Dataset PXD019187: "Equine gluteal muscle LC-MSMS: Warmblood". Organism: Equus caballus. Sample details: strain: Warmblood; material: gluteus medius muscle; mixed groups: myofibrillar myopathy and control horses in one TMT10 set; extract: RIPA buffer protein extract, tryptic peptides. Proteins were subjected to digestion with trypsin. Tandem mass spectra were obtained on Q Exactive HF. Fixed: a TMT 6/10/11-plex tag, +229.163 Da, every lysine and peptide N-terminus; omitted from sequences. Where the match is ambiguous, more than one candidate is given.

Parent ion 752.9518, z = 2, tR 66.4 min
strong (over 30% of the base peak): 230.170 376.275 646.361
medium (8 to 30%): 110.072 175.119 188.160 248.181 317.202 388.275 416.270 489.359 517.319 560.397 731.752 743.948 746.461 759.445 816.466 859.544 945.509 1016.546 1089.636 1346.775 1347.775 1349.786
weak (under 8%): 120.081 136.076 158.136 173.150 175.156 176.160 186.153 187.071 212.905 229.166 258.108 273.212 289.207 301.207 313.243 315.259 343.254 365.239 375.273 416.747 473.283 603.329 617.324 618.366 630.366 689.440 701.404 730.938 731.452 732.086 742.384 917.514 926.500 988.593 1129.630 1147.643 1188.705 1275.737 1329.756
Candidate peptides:
1. SVTELGEALK (99%)
PTMs: only the fixed ones
Elemental formula: C61[13C]8H119N13[15N]2O21
Bond coverage: 9 of 9
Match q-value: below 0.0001
Taxon: Equus caballus
Precursor neutral mass: 1503.889 Da
Residues the ladder does not order: none
What each peak is:
- cleaved tag, 230.170
- y1+, 376.275
- b4+, 646.361
- y5+, 746.461
- b1+, 317.202
- b7+, 945.509
- y3+, 560.397
- b2+, 416.270
- b8+, 1016.546
- y6+, 859.544
- y2+, 489.359
- y8+, 1089.636
- b5+, 759.445
- b3+, 517.319
- a2+, 388.275
- parent-H2O++, 743.948
- b6+, 816.466
- b9+, 1129.630
- y9+, 1188.705
- a4+, 618.366
- y7+, 988.593
- a1+, 289.207
- a7+, 917.514
- y4+, 689.440
- a5+, 731.452
- int(GE), 187.071
- int(GEA), 258.108